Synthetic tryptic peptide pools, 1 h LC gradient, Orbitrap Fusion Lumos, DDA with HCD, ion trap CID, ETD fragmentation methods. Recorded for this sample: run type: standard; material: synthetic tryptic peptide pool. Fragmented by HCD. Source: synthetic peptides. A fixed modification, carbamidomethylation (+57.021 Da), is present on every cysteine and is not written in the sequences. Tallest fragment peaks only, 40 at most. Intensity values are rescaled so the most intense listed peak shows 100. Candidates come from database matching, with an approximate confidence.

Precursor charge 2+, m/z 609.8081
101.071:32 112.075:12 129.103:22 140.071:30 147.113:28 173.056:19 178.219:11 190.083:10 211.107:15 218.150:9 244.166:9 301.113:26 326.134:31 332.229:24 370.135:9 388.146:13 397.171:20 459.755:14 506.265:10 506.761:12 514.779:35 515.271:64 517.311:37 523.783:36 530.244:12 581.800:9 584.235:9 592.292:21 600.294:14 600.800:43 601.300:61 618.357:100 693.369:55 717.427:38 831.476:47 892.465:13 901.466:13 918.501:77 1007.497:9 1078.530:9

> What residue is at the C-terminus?
K = lysine.

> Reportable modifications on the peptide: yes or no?
No modification to report.

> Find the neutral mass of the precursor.
A neutral mass of 1217.602 Da follows from (m/z − 1.00728) × 2.

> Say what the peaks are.
147.113: y1+ +K, 332.229: y3+ +GK, 517.311: y5+ +GQ, 618.357: y6+ +T, 717.427: y7+ +V, 831.476: y8+ +N, 918.501: y9+ +S, 459.755: y9++, 523.783: y10++ +Q, 173.056: b2+ +GD, 301.113: b3+ +Q, 388.146: b4+ +S, 129.103: y1-H2O+, 901.466: y9-NH3+, 514.779: y10-H2O++, 515.271: y10-NH3++, 370.135: b4-H2O+, 584.235: b6-NH3+, 600.800: precursor-H2O++, 601.300: precursor-NH3++, 101.071: immonium Q

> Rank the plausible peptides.
GDQSNVTGQGKK, confident

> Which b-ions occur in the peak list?
b2, b3 and b4.

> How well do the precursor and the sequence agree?
A theoretical m/z of 609.8073 puts the error at +1.3 ppm.